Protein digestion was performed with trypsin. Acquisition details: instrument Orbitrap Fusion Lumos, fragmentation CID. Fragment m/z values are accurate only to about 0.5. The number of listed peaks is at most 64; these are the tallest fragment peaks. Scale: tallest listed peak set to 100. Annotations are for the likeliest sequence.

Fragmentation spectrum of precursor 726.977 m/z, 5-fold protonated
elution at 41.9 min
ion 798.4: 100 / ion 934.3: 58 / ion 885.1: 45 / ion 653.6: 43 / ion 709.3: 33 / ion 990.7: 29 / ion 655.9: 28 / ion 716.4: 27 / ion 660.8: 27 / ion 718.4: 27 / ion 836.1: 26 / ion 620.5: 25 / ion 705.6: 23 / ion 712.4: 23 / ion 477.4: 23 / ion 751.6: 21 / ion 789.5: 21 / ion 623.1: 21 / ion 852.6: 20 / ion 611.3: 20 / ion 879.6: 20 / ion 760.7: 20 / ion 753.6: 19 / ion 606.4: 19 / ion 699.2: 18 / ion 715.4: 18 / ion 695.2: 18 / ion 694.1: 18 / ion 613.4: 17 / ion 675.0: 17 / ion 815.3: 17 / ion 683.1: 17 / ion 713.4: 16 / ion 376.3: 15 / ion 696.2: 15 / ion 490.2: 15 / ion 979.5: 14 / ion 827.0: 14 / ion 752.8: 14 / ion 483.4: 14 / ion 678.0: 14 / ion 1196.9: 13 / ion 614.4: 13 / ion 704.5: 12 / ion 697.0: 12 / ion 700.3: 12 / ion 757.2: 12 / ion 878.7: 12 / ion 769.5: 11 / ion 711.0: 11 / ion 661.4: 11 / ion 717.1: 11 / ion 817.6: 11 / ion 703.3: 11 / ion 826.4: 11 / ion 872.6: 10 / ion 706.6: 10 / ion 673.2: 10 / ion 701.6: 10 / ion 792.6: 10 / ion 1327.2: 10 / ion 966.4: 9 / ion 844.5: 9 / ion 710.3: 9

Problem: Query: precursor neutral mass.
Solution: Take the m/z, subtract 1.00728, multiply what remains by 5, and you get 3629.849 Da.

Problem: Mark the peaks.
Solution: 376.3 y1 +K[+229.1629], 477.4 y2 +T, 606.4 y3 +E, 753.6 y4 +F, 979.5 y6 +PE, 620.5 y8²⁺ +IM[+15.9949], 483.4 b7²⁺, 653.6 b10²⁺ +PNE, 751.6 b12²⁺ +PV, 852.6 b14²⁺ +SD, 934.3 b15²⁺ +Y, 990.7 b16²⁺ +I, 1196.9 b20²⁺

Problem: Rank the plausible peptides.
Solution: [+229.1629]-VVLHDGDPNEPVSDYINANIIM[+15.9949]PEFETK[+229.1629]
Confidence: 0.99

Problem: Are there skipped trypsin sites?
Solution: Missed cleavages: none.

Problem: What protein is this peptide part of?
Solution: Tyrosine-protein phosphatase non-receptor type 11 (PTPN11, Q06124), residues 290 to 317.

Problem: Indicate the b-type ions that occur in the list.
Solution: b7, b10, b12, b14, b15, b16 and b20.

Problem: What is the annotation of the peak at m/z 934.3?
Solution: m/z 934.3 represents b15²⁺, namely the first 15 residues (VVLHDGDPNEPVSDY), charge 2+.